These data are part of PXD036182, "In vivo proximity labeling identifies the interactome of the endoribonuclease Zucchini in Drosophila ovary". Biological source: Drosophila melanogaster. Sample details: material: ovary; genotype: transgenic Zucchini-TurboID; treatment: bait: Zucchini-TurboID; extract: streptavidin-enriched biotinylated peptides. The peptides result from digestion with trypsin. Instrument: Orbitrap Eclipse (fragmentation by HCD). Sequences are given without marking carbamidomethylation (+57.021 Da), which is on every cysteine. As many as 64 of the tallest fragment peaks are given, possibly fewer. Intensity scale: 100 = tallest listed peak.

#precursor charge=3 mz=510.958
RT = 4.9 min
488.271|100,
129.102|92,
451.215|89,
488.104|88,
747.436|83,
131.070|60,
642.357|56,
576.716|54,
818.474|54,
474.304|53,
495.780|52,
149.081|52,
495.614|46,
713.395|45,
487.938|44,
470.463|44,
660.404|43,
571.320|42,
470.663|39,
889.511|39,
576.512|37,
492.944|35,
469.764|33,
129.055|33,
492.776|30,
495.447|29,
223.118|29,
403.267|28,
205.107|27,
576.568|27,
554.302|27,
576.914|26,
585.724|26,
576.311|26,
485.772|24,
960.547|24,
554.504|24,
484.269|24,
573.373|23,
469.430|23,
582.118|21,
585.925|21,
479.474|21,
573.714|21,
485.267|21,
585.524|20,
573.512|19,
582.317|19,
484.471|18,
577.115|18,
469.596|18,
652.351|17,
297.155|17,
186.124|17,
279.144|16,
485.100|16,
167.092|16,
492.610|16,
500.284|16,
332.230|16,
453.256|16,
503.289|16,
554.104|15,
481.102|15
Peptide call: VKGGSAAAAASSVAAGKK (99%)
Modified residues: none
Elemental formula: C64H115N21O22
Calculated monoisotopic mass: 1529.8526 Da
Bond coverage: 11 of 17
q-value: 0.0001
Stretches of unproven order: V1-K2, G3-A6, G16-K18
Interpreted peaks: 129.102 = y1-H2O, 747.436 = y8, 642.357 = b8, 818.474 = y9, 474.304 = y5, 713.395 = b9, 660.404 = y7, 571.320 = b7, 889.511 = y10, 403.267 = y4, 960.547 = y11, 573.373 = y6, 652.351 = y16(2+), 500.284 = b6, 332.230 = y3